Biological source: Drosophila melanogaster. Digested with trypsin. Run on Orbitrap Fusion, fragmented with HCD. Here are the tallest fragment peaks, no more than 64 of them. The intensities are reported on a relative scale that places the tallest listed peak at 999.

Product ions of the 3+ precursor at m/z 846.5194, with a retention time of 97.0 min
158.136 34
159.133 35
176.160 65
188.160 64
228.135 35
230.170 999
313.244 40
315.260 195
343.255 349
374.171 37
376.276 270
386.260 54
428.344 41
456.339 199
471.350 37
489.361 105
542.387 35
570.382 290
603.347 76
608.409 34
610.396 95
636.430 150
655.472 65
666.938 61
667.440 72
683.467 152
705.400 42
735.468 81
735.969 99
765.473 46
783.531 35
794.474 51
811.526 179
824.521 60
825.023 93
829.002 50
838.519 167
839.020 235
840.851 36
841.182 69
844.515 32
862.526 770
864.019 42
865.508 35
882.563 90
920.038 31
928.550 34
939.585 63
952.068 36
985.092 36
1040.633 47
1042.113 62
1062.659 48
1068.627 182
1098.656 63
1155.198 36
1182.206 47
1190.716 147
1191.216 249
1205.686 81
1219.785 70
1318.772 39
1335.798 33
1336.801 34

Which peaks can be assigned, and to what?
376.276 -> y1, 489.361 -> y2, 636.430 -> y3, 765.473 -> y4, 862.526 -> y5, 1219.785 -> y6, 610.396 -> y6++, 666.938 -> y7++, 735.468 -> y8++, 864.019 -> y11++, 343.255 -> b1, 456.339 -> b2, 570.382 -> b3, 683.467 -> b4, 811.526 -> b5, 882.563 -> b6, 939.585 -> b7, 1068.627 -> b8, 1205.686 -> b9, 603.347 -> b9++, 1318.772 -> b10, 838.519 -> b11++, 471.350 -> y2-H2O, 844.515 -> y5-H2O, 315.260 -> a1, 428.344 -> a2, 542.387 -> a3, 655.472 -> a4, 783.531 -> a5, 1040.633 -> a8, 840.851 -> parent-NH3+++, 228.135 -> LN internal, 374.171 -> PEF internal, 608.409 -> HLK[TMT6plex] internal, 230.170 -> tag ion, 667.440 -> y7++ isotope, 735.969 -> y8++ isotope, 839.020 -> b11++ isotope, 841.182 -> parent-NH3+++ isotope

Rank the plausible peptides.
[TMT6plex]-LLNLQAGEHLK[TMT6plex]PEFLK[TMT6plex], probability 0.99

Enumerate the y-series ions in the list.
y1, y2, y3, y4, y5, y6, y7, y8 and y11.

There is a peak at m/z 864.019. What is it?
The signal at m/z 864.019 corresponds to y11++, namely the last 11 residues (AGEHLKPEFLK), charge 2+.